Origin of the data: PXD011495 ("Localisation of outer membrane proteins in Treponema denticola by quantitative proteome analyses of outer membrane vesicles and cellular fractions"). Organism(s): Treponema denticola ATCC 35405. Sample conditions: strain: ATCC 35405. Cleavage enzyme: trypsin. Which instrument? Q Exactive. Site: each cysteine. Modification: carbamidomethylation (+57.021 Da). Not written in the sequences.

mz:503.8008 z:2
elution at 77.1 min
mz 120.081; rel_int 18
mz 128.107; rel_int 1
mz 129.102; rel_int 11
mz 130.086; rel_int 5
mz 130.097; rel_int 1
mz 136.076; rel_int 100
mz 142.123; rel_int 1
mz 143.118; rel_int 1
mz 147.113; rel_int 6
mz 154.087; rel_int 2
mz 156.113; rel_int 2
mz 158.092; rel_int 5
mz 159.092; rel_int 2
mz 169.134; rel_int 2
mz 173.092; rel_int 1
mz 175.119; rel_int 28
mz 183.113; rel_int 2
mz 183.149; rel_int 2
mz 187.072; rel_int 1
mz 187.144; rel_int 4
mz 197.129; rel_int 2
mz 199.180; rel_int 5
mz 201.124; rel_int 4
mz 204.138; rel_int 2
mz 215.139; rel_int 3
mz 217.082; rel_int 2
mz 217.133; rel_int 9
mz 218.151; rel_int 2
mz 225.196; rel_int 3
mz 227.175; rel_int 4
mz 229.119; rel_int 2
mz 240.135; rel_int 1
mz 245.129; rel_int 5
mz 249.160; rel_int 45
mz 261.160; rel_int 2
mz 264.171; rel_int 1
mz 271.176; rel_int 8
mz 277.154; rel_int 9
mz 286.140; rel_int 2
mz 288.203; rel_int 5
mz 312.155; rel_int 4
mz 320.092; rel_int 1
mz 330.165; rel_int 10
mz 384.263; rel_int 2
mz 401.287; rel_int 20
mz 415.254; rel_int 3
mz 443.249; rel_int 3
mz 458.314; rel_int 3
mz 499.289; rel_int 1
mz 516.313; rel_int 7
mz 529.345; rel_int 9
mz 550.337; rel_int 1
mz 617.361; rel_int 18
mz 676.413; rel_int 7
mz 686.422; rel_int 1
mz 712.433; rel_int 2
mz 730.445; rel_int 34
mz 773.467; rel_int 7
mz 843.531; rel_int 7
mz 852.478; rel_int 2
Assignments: 175.12 [y1]; 288.20 [y2]; 401.29 [y3]; 516.31 [y4]; 617.36 [y5]; 730.45 [y6]; 843.53 [y7]; 277.15 [b2]; 158.09 [y1-NH3]; 271.18 [y2-NH3]; 384.26 [y3-NH3]; 499.29 [y4-NH3]; 712.43 [y6-H2O]; 249.16 [a2]; 187.14 [int. LT-CO]; 197.13 [int. LT-H2O]; 199.18 [int. LL-CO]; 201.12 [int. DI-CO]; 215.14 [int. LT]; 217.08 [int. TD]; 227.18 [int. LL]; 229.12 [int. DI]; 312.16 [int. LTD-H2O]; 330.17 [int. LTD]; 443.25 [int. LLTD]; 136.08 [imm(Y)]
Candidates:
#1 YLLTDILR (confidence 99%)
Chemical formula: C47H79N11O13; Theoretical neutral mass: 1005.5859 Da; Precursor mass error: +1.2 ppm; Backbone bonds with an ion: 7 of 7; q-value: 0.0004; Protein match: Glycosyl hydrolase, family 3 (TDE_0024, Q73RR1); Protein's organism: Treponema denticola; Precursor neutral mass: 1005.587 Da; Order not fixed by the main ion series: none